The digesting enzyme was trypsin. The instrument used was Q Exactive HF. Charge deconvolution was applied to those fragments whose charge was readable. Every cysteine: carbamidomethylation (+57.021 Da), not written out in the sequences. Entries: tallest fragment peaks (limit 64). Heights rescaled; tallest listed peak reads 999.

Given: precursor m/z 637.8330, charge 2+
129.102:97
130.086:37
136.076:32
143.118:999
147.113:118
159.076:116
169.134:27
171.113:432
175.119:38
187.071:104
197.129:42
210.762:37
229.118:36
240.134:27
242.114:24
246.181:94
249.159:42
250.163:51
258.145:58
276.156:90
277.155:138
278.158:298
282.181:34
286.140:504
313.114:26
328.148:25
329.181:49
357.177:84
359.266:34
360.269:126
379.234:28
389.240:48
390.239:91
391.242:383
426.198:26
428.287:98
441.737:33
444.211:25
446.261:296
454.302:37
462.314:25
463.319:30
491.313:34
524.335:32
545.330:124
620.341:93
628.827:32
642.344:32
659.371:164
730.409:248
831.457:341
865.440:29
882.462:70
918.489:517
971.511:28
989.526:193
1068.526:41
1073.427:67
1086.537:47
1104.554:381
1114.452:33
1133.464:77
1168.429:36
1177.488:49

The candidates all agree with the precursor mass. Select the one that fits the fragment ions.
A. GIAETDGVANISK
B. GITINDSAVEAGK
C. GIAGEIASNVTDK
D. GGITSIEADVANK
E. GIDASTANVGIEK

Candidate E. Matched b and y ions per candidate: 3 for A, 3 for B, 3 for C, 2 for D and 15 for E.

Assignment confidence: confident
What each peak is: 129.102 (y1-18) | 130.086 (y1-17) | 143.118 (a2) | 147.113 (y1) | 159.076 (internal-AS) | 171.113 (b2) | 187.071 (internal-DA) | 229.118 (internal-ID) | 258.145 (a3) | 276.156 (y2) | 286.140 (b3) | 329.181 (a4) | 357.177 (b4) | 389.240 (y3) | 426.198 (b5-18) | 444.211 (b5) | 446.261 (y4) | 545.330 (y5) | 628.827 (precursor-18^2) | 642.344 (y6-17) | 659.371 (y6) | 730.409 (y7) | 831.457 (y8) | 918.489 (y9) | 971.511 (y10-18) | 989.526 (y10) | 1086.537 (y11-18) | 1104.554 (y11)